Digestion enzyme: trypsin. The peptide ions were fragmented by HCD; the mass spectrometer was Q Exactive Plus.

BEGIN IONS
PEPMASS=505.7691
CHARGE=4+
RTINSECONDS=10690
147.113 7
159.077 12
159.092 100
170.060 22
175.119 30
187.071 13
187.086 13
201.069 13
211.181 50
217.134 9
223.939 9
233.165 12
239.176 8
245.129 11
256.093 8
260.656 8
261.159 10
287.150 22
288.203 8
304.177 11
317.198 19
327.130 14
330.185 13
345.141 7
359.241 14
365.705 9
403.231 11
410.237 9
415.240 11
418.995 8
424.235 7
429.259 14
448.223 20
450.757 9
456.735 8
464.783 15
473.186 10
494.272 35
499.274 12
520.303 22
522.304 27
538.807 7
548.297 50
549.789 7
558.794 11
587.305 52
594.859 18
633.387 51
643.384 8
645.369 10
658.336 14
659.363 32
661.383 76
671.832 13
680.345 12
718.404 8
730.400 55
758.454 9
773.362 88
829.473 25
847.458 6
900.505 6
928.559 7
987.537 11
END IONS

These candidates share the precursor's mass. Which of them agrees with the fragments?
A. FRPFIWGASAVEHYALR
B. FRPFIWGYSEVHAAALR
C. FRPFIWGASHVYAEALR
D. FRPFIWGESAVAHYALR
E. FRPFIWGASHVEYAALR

D, peptide FRPFIWGESAVAHYALR. b and y ion matches: 14 for A, 11 for B, 11 for C, 22 for D and 11 for E.

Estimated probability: 0.99
Assigned peaks:
159.077,int SA
159.092,W immonium
175.119,y1
187.071,int GE
217.134,int PF-CO
233.165,int FI-CO
245.129,int PF
261.159,int FI
287.150,b2-NH3
288.203,y2
304.177,b2
330.185,y5^2
345.141,int GESA
359.241,y3
365.705,y6^2
415.240,y7^2
424.235,b6^2
450.757,y8^2
494.272,y9^2
520.303,a4
522.304,y4
548.297,b4
549.789,y10-H2O^2
558.794,y10^2
587.305,y11^2
633.387,a5
659.363,y5
661.383,b5
671.832,y12-NH3^2
680.345,y12^2
730.400,y6
829.473,y7
847.458,b6
900.505,y8
987.537,y9